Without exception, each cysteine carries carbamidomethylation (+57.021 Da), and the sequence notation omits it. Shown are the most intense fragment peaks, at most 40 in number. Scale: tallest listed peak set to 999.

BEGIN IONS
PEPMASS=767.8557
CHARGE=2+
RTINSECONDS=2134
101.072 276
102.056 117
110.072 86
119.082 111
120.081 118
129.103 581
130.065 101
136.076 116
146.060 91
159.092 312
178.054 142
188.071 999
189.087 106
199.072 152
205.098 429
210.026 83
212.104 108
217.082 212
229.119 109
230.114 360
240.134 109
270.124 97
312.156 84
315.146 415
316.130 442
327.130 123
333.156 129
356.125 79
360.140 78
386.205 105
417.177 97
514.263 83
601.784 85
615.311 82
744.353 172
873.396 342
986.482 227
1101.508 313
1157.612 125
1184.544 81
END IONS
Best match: KEQQTEELDTQW (0.99)
Elemental formula: C65H99N17O26
Error: +1.4 ppm
Bond coverage: 9 of 11
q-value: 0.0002
Protein match: EF-hand domain-containing protein (BOX15_Mlig031539g2, A0A267GKA7)
Protein's organism: Macrostomum lignano
Neutral mass: 1533.697 Da
Peak annotations: 101.07: Q immonium, 102.06: E immonium, 159.09: W immonium, 205.10: y_1, 240.13: b_2-H2O, 315.15: y_2-H2O, 316.13: y_2-NH3, 333.16: y_2, 360.14: int TEE, 386.21: b_3, 417.18: y_3-NH3, 514.26: b_4, 601.78: b_10^2, 615.31: b_5, 744.35: b_6, 873.40: b_7, 986.48: b_8, 1101.51: b_9, 1184.54: b_10-H2O

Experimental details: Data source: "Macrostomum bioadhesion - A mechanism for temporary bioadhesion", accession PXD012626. The sample material stems from Macrostomum lignano. Experimental condition: strain: DV1; material: tail tissue; extract: deglycosylated. Proteolysis: Lys-N. Instrument: Q Exactive, HCD.